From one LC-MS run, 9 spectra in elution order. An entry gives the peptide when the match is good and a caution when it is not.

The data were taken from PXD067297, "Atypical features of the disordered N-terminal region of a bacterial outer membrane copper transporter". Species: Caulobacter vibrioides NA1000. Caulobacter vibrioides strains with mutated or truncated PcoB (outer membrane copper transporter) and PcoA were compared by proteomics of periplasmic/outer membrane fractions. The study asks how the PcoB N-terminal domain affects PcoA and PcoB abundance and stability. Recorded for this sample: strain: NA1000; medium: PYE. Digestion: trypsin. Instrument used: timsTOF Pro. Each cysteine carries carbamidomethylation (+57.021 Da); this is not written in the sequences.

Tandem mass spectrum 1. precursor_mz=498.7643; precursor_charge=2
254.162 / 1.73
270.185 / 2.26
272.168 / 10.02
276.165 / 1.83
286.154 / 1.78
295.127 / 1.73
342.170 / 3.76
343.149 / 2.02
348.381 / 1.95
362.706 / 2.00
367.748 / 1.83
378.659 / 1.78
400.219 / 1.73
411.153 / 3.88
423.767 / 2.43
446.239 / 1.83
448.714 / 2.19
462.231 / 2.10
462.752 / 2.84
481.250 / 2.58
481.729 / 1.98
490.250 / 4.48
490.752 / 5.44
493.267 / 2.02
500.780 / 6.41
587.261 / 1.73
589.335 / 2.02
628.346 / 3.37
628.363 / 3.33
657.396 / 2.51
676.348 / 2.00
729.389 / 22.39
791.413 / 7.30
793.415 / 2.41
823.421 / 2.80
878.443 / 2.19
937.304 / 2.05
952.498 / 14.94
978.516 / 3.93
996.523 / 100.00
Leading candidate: unassigned

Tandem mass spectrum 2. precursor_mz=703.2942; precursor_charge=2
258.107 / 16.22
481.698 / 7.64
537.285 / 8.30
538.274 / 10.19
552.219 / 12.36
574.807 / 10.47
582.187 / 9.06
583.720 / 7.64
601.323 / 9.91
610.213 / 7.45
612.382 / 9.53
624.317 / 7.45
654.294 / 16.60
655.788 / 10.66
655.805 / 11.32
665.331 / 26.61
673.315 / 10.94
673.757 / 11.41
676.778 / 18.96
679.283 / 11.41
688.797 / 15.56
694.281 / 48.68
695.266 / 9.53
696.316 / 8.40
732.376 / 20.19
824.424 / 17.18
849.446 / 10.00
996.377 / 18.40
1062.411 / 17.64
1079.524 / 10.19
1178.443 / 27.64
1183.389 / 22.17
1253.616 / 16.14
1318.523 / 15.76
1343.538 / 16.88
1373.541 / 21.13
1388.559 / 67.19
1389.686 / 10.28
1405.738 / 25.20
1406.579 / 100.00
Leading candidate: no confident match

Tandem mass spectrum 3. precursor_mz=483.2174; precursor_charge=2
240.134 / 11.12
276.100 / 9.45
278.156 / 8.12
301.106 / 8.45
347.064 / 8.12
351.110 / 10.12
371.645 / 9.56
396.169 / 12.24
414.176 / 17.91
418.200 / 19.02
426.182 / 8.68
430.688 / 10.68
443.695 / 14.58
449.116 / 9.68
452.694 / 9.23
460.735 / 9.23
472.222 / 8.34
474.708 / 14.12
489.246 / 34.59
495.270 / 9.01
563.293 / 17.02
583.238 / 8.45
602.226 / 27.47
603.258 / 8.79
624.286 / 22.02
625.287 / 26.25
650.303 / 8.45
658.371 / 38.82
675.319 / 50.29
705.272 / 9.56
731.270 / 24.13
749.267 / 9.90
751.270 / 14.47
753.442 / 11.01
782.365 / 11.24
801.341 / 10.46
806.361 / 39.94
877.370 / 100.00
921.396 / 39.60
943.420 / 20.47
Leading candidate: none found

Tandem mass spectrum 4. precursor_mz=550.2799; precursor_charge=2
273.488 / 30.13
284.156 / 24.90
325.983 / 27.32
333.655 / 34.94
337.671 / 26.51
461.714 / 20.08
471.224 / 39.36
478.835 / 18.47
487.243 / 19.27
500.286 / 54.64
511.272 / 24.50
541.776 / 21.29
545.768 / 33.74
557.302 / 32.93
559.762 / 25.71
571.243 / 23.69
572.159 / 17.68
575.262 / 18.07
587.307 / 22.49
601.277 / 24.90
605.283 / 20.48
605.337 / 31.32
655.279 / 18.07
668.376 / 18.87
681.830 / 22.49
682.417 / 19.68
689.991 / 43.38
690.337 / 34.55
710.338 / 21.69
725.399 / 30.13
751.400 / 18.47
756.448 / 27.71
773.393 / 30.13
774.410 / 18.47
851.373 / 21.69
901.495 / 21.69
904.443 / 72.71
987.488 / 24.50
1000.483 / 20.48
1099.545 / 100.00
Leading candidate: none found

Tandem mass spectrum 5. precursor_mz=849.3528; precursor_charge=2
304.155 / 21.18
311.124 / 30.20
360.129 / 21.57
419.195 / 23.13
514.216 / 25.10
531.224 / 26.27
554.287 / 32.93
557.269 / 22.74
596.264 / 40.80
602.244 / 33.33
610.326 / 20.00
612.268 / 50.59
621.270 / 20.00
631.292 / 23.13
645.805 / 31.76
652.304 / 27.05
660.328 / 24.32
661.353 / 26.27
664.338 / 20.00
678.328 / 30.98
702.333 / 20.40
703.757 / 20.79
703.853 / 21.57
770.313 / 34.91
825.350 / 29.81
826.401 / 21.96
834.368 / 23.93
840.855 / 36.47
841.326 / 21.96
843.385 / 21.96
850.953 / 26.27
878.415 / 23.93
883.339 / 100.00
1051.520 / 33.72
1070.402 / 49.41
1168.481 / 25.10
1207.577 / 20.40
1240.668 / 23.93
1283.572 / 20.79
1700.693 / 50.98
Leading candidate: unidentified

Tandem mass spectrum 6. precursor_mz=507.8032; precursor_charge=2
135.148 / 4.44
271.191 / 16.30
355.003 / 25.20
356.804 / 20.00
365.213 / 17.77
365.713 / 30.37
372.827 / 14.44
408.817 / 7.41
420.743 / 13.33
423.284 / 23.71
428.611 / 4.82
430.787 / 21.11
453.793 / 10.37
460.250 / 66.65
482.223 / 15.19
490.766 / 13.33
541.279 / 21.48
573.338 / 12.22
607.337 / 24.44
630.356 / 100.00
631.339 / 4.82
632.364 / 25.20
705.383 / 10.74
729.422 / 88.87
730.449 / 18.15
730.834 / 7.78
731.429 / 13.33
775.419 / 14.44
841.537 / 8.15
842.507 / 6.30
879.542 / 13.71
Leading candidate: unassigned

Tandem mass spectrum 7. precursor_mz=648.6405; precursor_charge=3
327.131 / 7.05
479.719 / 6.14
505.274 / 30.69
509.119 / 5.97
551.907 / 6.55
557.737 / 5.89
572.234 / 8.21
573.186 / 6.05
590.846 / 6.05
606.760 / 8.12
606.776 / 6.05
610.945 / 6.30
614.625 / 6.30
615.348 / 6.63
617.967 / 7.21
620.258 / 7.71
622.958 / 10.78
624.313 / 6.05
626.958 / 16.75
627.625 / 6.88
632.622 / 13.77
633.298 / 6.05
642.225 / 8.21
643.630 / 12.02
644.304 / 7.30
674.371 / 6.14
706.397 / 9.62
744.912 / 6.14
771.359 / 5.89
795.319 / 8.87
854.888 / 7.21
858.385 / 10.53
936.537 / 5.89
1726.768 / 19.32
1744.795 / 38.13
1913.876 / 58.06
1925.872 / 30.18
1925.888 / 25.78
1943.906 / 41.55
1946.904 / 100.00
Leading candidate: unidentified

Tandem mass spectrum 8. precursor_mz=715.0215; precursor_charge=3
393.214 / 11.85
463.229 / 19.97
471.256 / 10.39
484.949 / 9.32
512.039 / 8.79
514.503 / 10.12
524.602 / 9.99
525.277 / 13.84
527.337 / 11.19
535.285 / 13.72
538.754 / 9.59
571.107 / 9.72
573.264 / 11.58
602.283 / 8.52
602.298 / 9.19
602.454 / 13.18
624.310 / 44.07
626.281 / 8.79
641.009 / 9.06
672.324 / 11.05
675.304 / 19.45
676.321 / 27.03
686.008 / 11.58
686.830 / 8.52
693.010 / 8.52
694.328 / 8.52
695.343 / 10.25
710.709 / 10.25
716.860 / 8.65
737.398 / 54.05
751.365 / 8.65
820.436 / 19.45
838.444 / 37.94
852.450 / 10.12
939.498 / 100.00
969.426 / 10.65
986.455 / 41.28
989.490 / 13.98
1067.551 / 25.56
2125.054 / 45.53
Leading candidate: unidentified
Some peaks fit a peptide that may have been co-isolated: FDGGQGLIDTAQTTLYWQK/3 at m/z 714.69, with y4 624.31, y5 737.40, y6 838.44, y7 939.50, y8 1067.55

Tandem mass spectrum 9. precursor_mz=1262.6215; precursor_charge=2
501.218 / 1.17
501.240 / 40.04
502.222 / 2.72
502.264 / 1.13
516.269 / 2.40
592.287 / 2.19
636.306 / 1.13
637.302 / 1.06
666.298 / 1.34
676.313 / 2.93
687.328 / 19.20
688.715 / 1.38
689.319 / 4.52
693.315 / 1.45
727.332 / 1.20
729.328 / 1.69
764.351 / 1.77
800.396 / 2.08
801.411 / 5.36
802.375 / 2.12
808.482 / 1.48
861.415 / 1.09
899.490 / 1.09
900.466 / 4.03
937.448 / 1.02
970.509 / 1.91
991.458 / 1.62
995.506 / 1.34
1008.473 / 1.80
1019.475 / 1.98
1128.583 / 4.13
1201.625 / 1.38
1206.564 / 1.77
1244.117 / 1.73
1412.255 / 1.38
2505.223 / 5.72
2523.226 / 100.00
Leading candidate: none found